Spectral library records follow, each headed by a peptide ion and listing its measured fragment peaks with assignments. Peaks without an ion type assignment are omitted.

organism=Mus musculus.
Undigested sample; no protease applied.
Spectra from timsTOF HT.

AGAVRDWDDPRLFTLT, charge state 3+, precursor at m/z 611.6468
415.246 : 6.11% [y(7)-H2O++]
415.748 : 7.67% [y(7)-NH3++]
605.646 : 34.38% [parent-H2O+++]
676.847 : 3.67% [b(12)++]
728.446 : 8.37% [int(PRLFTL)]
741.862 : 5.04% [b(13)-NH3++]
750.366 : 5.89% [b(13)++]
756.374 : 4.56% [b(7)]
791.895 : 25.90% [b(14)-H2O++]
800.897 : 94.04% [b(14)++]
847.518 : 8.56% [y(7)]
848.444 : 3.70% [b(15)-H2O++]
848.945 : 5.45% [b(15)-H2O++ isotope]
852.941 : 3.37% [y(14)++]
857.440 : 85.11% [b(15)++]
857.940 : 100.00% [b(15)++ isotope]
871.399 : 8.04% [b(8)]
881.451 : 6.89% [y(15)++]
945.522 : 4.07% [y(8)-NH3]
986.440 : 26.93% [b(9)]
Assignment confidence: 99%